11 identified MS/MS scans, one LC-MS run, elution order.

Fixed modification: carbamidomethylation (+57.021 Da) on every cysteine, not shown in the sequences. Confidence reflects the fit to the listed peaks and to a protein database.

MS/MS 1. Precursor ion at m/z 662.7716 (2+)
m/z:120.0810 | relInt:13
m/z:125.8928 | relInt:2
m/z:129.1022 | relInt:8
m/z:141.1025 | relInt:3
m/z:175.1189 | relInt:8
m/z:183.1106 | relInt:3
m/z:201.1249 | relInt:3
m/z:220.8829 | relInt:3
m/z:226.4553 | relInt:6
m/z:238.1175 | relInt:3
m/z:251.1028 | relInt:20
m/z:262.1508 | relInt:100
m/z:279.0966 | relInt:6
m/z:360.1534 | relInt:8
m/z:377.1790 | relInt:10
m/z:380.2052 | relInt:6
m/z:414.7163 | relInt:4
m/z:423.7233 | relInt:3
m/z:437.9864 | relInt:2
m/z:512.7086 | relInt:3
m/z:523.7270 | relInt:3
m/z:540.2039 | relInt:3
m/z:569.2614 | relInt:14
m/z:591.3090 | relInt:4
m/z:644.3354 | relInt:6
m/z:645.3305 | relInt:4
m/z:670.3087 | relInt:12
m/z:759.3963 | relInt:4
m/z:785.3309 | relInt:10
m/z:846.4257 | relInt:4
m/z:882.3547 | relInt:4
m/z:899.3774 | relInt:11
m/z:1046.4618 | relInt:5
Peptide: DYFNDTPCHR [99%]
Mass error: -1.2 ppm
Share of listed intensity explained: 35%
Measured neutral mass: 1323.529 Da
Order taken from the database: D1-Y2, P7-H9
Fragment annotation: 175.1189 y1 +R | 569.2614 y4 +PCH | 670.3087 y5 +T | 785.3309 y6 +D | 899.3774 y7 +N | 523.7270 y8++ +F | 279.0966 b2 +DY | 540.2039 b4 +FN | 882.3547 y7-NH3 | 251.1028 a2 | 120.0810 imm. F

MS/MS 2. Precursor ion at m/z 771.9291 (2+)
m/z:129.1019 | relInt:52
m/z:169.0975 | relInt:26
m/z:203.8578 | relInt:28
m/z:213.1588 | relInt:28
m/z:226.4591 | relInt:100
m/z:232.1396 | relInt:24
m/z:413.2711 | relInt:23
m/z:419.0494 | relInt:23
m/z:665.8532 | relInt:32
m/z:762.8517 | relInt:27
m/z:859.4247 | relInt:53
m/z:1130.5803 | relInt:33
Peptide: LVTVTAVTGEKPDGR [90%]
Mass error: +1.5 ppm
Share of listed intensity explained: 43%
Measured neutral mass: 1541.844 Da
Order taken from the database: L1-V2, T3-V4, T5-V7, T8-D13, G14-R15
Fragment annotation: 232.1396 y2 +GR | 859.4247 y8 | 1130.5803 y11 +TAV | 665.8532 y13++ +TV | 213.1588 b2 +LV | 413.2711 b4 +TV

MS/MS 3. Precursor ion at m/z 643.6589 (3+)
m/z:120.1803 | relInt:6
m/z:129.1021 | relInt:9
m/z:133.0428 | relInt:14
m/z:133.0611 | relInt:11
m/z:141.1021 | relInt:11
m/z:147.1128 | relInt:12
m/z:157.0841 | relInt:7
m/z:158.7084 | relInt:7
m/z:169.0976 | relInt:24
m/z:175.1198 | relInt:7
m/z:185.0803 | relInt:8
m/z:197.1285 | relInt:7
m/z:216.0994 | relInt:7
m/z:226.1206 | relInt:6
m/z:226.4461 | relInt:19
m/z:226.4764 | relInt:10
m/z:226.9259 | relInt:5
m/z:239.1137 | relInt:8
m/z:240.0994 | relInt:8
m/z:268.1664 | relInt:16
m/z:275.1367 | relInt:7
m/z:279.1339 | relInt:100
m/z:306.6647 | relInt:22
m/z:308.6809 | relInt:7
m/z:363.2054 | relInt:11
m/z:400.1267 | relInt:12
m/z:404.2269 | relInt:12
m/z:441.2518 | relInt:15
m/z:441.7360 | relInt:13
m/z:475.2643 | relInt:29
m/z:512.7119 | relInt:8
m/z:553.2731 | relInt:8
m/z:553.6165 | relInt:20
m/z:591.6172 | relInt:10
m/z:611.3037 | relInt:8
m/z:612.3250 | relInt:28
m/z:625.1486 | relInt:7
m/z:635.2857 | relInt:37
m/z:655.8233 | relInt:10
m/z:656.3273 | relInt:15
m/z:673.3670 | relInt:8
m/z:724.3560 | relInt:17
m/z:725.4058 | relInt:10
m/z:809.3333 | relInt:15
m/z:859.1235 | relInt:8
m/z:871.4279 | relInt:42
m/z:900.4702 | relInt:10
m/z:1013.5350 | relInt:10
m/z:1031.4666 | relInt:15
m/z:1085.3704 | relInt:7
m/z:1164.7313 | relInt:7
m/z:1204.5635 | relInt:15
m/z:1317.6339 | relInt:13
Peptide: VGDPIHGADADGVLHAGTAR [90%]
Mass error: +2.5 ppm
Share of listed intensity explained: 28%
Measured neutral mass: 1927.955 Da
Order taken from the database: V1-I5, G7-D11, G12-V13, G17-A19
Fragment annotation: 175.1198 y1 +R | 404.2269 y4 +GTA | 475.2643 y5 +A | 612.3250 y6 +H | 306.6647 y6++ | 725.4058 y7 +L | 363.2054 y7++ | 441.2518 y9++ +GV | 655.8233 y14++ | 724.3560 y15++ +H | 1204.5635 b13 | 1317.6339 b14 +L | 129.1021 a2 | 656.3273 y14++ isotope

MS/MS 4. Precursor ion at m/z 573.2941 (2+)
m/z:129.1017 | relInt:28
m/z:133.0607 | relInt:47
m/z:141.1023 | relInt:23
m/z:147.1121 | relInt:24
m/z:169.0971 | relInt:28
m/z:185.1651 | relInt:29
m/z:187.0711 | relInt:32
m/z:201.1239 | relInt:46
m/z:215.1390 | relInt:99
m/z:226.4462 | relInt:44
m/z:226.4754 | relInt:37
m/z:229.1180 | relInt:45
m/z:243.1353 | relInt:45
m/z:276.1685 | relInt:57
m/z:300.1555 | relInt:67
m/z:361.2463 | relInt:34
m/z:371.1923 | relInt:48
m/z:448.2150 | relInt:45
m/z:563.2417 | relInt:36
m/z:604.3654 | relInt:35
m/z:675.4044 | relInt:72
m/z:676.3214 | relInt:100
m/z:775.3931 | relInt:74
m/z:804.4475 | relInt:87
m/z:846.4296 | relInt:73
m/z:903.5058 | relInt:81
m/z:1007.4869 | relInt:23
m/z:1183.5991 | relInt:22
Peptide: ADLAVLDGDTR [99%]
Mass error: +1.1 ppm
Share of listed intensity explained: 39%
Measured neutral mass: 1144.574 Da
Order taken from the database: A1-D2, G8-D9, T10-R11
Fragment annotation: 276.1685 y2 +TR | 448.2150 y4 +GD | 563.2417 y5 +D | 676.3214 y6 +L | 775.3931 y7 +V | 846.4296 y8 +A | 187.0711 b2 +AD | 300.1555 b3 +L | 371.1923 b4 +A
Probable second peptide in the scan: ELVEASGVTLK/2 at m/z 573.32, with 147.1121 y1 | 243.1353 b2 | 361.2463 y3 | 604.3654 y6 | 675.4044 y7 | 804.4475 y8

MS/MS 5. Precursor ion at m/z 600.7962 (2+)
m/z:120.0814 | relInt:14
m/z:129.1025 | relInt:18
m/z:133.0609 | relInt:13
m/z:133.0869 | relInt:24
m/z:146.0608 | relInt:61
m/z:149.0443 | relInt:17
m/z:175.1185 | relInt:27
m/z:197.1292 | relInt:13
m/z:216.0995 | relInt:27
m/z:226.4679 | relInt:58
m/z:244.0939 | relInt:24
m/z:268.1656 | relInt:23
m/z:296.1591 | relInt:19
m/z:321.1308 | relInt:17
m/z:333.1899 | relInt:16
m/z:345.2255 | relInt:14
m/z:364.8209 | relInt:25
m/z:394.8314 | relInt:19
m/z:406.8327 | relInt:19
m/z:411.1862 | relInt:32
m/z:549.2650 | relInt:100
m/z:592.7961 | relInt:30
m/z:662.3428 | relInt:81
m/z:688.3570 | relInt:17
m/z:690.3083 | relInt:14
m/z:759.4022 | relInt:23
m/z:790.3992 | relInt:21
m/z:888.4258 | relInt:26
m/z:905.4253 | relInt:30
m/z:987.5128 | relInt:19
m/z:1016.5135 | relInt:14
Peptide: [Gln->pyro-Glu]-QAIDQLSESAR [99%]
Mass error: -0.3 ppm
Share of listed intensity explained: 44%
Measured neutral mass: 1199.578 Da
Order taken from the database: Q1-I3, S7-E8, S9-A10
Fragment annotation: 175.1185 y1 +R | 333.1899 y3 +SA | 549.2650 y5 +SE | 662.3428 y6 +L | 790.3992 y7 +Q | 905.4253 y8 +D | 296.1591 b3 +[Gln->pyro-Glu]-QAI | 411.1862 b4 +D | 268.1656 a3 | 244.0939 int. DQ

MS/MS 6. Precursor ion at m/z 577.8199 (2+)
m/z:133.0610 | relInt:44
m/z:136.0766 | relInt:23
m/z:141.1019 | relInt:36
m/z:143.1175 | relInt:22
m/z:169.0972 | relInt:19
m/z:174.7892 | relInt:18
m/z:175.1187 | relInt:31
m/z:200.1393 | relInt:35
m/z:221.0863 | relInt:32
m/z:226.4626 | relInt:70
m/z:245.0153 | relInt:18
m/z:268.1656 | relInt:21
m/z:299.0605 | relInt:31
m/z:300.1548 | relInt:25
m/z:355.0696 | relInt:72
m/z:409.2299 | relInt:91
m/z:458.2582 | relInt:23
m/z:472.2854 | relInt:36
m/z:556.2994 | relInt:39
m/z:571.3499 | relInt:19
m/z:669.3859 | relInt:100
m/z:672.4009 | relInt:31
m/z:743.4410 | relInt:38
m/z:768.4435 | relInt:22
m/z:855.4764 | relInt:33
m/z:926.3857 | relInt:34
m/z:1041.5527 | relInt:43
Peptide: LGESVLFPHR [99%]
Mass error: +0.7 ppm
Share of listed intensity explained: 40%
Measured neutral mass: 1153.625 Da
Order taken from the database: G2-E3, P8-H9
Fragment annotation: 175.1187 y1 +R | 409.2299 y3 +PH | 556.2994 y4 +F | 669.3859 y5 +L | 768.4435 y6 +V | 855.4764 y7 +S | 1041.5527 y9 +GE | 300.1548 b3 +LGE | 143.1175 a2

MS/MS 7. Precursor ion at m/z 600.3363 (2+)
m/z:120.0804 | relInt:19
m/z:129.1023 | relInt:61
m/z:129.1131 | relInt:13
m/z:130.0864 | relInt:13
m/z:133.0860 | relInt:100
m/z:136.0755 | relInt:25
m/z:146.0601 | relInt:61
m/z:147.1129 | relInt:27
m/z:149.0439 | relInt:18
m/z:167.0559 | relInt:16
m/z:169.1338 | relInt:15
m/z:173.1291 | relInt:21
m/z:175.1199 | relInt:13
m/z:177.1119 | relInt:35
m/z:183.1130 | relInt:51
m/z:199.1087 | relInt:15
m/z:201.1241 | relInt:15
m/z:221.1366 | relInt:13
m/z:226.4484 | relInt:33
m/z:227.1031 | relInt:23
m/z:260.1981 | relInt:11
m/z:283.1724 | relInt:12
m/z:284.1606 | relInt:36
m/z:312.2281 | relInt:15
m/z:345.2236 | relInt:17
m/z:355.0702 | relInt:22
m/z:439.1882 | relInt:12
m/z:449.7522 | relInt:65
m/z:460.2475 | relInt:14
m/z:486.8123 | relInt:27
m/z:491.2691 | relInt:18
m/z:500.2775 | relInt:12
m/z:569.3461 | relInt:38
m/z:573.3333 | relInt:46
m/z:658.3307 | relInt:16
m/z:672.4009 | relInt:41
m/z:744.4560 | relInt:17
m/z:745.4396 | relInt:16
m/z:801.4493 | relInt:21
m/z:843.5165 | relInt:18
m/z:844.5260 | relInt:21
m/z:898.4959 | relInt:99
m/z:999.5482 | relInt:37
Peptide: VTTPEVLDVAR [99%]
Mass error: +1.9 ppm
Share of listed intensity explained: 46%
Measured neutral mass: 1198.658 Da
Order taken from the database: V1-T2, V9-A10
Fragment annotation: 175.1199 y1 +R | 345.2236 y3 +VA | 460.2475 y4 +D | 573.3333 y5 +L | 672.4009 y6 +V | 801.4493 y7 +E | 898.4959 y8 +P | 449.7522 y8++ | 999.5482 y9 +T | 500.2775 y9++ | 201.1241 b2 +VT | 491.2691 y9-H2O++ | 183.1130 b2-H2O | 284.1606 b3-H2O | 173.1291 a2 | 199.1087 int. TP | 227.1031 int. PE | 129.1131 imm. R

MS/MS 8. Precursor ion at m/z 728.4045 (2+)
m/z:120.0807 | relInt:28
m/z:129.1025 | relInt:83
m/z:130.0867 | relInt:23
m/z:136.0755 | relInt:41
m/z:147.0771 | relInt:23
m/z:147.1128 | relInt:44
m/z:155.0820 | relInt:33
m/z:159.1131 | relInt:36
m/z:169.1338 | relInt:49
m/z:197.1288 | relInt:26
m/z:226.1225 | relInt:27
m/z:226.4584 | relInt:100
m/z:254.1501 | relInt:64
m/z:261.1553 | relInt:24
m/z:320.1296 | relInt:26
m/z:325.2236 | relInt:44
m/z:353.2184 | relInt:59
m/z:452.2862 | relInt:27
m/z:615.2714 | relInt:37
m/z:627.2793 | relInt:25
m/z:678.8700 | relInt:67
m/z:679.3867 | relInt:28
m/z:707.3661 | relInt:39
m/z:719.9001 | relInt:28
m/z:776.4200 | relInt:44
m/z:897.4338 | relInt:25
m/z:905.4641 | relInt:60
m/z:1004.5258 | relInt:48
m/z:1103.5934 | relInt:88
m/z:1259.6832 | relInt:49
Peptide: VPGVVVENIETTAK [99%]
Mass error: -2.5 ppm
Share of listed intensity explained: 64%
Measured neutral mass: 1454.794 Da
Order taken from the database: N8-A13
Fragment annotation: 147.1128 y1 +K | 776.4200 y7 | 905.4641 y8 +E | 1004.5258 y9 +V | 1103.5934 y10 +V | 1259.6832 y12 +GV | 678.8700 y13++ +P | 197.1288 b2 +VP | 254.1501 b3 +G | 353.2184 b4 +V | 452.2862 b5 +V | 129.1025 y1-H2O | 130.0867 y1-NH3 | 169.1338 a2 | 325.2236 a4 | 719.9001 parent-NH3++ | 155.0820 int. PG

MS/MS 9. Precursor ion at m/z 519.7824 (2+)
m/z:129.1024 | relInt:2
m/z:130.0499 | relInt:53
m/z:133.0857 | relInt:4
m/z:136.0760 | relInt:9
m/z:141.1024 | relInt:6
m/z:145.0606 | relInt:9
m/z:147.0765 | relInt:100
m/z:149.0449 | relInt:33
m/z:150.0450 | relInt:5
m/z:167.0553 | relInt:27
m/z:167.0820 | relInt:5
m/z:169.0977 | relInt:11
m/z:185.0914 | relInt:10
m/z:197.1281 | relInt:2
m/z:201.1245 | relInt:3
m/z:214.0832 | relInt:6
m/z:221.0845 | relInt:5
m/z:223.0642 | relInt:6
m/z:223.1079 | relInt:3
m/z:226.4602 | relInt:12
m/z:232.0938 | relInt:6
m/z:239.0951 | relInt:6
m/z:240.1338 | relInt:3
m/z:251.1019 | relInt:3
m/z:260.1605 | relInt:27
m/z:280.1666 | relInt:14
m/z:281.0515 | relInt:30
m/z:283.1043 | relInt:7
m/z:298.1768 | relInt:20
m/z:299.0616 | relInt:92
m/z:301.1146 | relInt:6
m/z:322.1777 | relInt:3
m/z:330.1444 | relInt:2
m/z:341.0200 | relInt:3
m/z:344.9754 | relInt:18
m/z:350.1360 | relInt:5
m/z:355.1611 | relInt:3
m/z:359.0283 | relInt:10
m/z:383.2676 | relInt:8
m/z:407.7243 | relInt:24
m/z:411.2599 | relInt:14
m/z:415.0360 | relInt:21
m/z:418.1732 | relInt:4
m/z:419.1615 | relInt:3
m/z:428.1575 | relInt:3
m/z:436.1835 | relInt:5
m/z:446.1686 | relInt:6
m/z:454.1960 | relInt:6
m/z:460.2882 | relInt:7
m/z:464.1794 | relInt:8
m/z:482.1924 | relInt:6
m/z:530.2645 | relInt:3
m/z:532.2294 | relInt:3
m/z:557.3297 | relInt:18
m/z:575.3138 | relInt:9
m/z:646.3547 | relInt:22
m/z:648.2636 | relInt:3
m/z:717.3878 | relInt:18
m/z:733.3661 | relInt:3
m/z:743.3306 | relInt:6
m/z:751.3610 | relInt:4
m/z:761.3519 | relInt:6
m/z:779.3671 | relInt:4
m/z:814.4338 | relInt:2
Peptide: [Gln->pyro-Glu]-QIPAADATLR [90%]
Mass error: -0.3 ppm
Share of listed intensity explained: 12%
Measured neutral mass: 1037.550 Da
Order taken from the database: Q1-I2, A7-T8, L9-R10
Fragment annotation: 460.2882 y4 | 575.3138 y5 +D | 646.3547 y6 +A | 717.3878 y7 +A | 814.4338 y8 +P | 407.7243 y8++ | 322.1777 b3 +[Gln->pyro-Glu]-QIP | 751.3610 b8 | 197.1281 a2

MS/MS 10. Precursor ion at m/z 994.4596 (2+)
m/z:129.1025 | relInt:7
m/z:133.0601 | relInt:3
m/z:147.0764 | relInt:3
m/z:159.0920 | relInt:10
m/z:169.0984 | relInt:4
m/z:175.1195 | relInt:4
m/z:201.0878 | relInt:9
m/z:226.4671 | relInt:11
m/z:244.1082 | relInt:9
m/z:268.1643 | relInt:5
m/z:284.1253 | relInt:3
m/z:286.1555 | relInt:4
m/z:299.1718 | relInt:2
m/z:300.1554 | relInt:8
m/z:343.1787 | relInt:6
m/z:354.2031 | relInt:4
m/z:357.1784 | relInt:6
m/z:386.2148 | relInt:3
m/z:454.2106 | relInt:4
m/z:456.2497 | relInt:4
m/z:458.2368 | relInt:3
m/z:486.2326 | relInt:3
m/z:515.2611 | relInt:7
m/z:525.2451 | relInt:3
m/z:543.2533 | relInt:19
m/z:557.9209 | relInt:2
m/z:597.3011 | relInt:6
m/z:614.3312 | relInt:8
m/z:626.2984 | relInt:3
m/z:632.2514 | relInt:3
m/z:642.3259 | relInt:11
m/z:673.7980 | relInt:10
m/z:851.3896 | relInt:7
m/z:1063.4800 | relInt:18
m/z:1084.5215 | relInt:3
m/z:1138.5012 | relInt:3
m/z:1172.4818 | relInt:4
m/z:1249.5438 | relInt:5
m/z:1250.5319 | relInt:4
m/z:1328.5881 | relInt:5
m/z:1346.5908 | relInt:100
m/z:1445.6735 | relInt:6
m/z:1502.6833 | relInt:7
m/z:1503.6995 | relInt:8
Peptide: AEVWGVPGEPDESITMDR [99%]
Mass error: +2.7 ppm
Share of listed intensity explained: 76%
Measured neutral mass: 1986.905 Da
Order taken from the database: A1-E2, G8-E9, P10-D11, E12-D17
Fragment annotation: 175.1195 y1 +R | 851.3896 y7 | 1063.4800 y9 +PD | 1249.5438 y11 +GE | 1346.5908 y12 +P | 673.7980 y12++ | 1445.6735 y13 +V | 1502.6833 y14 +G | 201.0878 b2 +AE | 300.1554 b3 +V | 486.2326 b4 +W | 543.2533 b5 +G | 642.3259 b6 +V | 1328.5881 y12-H2O | 525.2451 b5-H2O | 515.2611 a5 | 614.3312 a6 | 244.1082 int. WG | 284.1253 int. PGE | 286.1555 int. VW | 343.1787 int. VWG | 159.0920 imm. W | 1503.6995 y14 isotope

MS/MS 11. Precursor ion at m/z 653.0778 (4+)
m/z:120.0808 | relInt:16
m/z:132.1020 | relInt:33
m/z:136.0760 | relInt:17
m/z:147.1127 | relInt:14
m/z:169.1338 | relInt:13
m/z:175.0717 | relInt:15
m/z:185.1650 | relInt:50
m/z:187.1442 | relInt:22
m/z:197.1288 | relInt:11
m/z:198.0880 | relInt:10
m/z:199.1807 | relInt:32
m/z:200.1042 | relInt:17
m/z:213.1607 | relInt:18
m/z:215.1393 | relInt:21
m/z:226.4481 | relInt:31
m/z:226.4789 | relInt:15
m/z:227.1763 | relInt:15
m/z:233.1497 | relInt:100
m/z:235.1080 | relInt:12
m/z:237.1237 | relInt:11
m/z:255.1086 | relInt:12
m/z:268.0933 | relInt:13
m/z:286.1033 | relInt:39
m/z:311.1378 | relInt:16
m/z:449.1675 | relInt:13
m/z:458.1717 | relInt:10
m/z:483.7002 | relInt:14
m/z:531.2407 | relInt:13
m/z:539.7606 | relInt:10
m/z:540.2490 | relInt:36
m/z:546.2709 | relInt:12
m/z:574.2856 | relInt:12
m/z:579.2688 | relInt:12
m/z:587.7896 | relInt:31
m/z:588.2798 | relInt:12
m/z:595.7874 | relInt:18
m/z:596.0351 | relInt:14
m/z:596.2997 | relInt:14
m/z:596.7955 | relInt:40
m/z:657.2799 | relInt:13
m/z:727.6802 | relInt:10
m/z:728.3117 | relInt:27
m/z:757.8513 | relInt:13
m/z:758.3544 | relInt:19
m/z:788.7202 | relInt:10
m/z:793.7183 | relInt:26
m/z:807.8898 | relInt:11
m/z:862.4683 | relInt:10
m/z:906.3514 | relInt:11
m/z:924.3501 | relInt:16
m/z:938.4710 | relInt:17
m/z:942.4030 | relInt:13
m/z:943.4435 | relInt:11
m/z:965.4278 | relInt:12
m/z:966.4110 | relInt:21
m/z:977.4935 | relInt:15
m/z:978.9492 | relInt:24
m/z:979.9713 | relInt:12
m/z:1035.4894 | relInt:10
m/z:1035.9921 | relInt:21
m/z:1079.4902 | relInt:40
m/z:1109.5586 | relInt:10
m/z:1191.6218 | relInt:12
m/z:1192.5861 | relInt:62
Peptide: IVQAQIDEVVHNAIHGLDHDEEK [90%]
Mass error: -2.3 ppm
Share of listed intensity explained: 26%
Measured neutral mass: 2608.282 Da
Order taken from the database: I1-V2, Q3-Q5, D7-V10, H11-I14, G16-D18, H19-E22
Fragment annotation: 147.1127 y1 +K | 657.2799 y5 | 942.4030 y8 +GLD | 1079.4902 y9 +H | 540.2490 y9++ | 757.8513 y13++ | 978.9492 y17++ | 1035.4894 y18++ +I | 213.1607 b2 +IV | 531.2407 y9-H2O++ | 587.7896 y10-H2O++ | 588.2798 y10-NH3++ | 185.1650 a2 | 758.3544 y13++ isotope | 1035.9921 y18++ isotope

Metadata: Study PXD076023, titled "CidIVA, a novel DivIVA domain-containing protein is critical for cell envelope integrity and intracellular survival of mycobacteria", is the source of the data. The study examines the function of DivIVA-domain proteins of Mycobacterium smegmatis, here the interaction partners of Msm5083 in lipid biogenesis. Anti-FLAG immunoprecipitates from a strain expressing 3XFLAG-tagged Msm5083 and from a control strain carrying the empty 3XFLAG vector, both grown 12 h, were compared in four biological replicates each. Recorded for this sample: organism: Mycobacterium smegmatis; material: cell lysate immunoprecipitate; treatment: anti-FLAG pull-down; time: 12 h growth. Digestion protease: trypsin. The spectra come from orbitrap, and fragmentation was by HCD.